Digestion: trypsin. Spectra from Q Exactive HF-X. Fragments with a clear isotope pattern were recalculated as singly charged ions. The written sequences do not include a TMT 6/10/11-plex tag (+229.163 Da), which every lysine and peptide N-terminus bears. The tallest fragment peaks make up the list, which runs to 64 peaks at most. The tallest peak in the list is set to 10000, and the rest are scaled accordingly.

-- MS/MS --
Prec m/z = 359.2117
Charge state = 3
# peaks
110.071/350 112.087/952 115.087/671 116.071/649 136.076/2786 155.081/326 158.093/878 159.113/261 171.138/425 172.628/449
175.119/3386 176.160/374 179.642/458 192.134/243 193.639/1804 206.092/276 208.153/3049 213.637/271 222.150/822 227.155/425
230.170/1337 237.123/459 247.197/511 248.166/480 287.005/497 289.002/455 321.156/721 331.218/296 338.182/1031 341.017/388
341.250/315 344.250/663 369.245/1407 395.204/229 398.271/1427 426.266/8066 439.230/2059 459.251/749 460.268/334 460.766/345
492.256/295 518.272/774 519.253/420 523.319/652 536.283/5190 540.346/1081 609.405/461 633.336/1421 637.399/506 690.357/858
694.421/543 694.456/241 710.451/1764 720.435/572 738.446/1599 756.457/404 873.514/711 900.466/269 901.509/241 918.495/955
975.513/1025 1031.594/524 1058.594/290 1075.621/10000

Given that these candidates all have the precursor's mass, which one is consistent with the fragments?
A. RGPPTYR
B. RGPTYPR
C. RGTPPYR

Answer: A

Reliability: very high
Annotated peaks: 1075.621 (parent), 426.266 (b2-NH3), 536.283 (y4), 175.119 (y1), 136.076 (imm(Y)), 439.230 (y3), 193.639 (b1++), 710.451 (a5), 738.446 (b5), 633.336 (y5), 230.170 (whole tag), 540.346 (b3), 338.182 (y2), 112.087 (imm(R-NH3)), 158.093 (y1-NH3), 690.357 (y6), 222.150 (b2++), 518.272 (y4-H2O), 321.156 (y2-NH3), 873.514 (a6), 523.319 (b3-NH3), 720.435 (b5-H2O), 637.399 (b4), 609.405 (a4), 519.253 (y4-NH3), 155.081 (internal-GP), 213.637 (b2-NH3++), 901.509 (b6)